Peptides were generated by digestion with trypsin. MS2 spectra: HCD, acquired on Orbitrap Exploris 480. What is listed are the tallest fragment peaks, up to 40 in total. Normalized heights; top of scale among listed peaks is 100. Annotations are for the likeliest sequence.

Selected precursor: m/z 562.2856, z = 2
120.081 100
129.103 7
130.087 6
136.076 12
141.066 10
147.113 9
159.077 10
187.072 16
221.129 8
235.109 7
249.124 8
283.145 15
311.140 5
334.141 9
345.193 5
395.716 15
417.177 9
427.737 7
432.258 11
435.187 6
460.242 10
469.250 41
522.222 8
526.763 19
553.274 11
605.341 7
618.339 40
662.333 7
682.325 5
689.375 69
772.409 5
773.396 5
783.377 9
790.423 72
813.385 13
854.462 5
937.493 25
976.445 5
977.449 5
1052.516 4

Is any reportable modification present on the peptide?
The answer is no.

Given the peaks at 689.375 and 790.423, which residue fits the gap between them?
The interval measures 101.048 and matches threonine (T), residue mass 101.048.

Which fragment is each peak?
120.081  Imm-F
129.103  y1-H2O
130.087  y1-NH3
147.113  y1
159.077  a2
187.072  b2
221.129  int(FT-CO)
249.124  int(FT)
334.141  b3
345.193  y5++
395.716  y6++
417.177  b4-H2O
432.258  y3
435.187  b4
460.242  y7-H2O++
469.250  y7++
526.763  y8++
553.274  prec-H2O++
618.339  y4
689.375  y5
772.409  y6-H2O
773.396  y6-NH3
790.423  y6
937.493  y7
977.449  b8
1052.516  y8

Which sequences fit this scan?
* ADFTAWREK - 0.99